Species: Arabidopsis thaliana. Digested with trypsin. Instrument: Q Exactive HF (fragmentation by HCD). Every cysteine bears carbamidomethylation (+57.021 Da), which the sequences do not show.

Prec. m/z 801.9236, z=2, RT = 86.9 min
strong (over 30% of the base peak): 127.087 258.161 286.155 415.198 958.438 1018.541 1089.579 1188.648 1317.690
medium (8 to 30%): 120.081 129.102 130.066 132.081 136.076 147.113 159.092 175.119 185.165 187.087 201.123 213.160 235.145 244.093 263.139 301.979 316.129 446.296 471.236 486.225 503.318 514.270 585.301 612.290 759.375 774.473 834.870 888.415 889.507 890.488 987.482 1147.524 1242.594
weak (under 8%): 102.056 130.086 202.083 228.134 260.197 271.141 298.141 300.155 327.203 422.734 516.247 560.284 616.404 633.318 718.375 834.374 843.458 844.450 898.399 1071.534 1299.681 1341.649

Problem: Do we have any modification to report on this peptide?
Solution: Negative.

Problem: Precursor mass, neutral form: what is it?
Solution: Applying (m/z − 1.00728) × 2 yields 1601.833 Da.

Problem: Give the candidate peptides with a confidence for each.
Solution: VWEVAEDGTIGSVIK (prob. 99%)

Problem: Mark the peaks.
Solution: 102.056 is Imm-E; 129.102 is y1-H2O; 130.086 is y1-NH3; 147.113 is y1; 159.092 is Imm-W; 185.165 is internal VI-CO; 213.160 is internal VI; 258.161 is a2; 260.197 is y2; 286.155 is b2; 300.155 is internal EVA; 316.129 is internal WE; 415.198 is b3; 446.296 is y4; 503.318 is y5; 514.270 is b4; 585.301 is b5; 616.404 is y6; 774.473 is y8; 889.507 is y9; 1018.541 is y10; 1089.579 is y11; 1188.648 is y12; 1299.681 is y13-H2O; 1317.690 is y13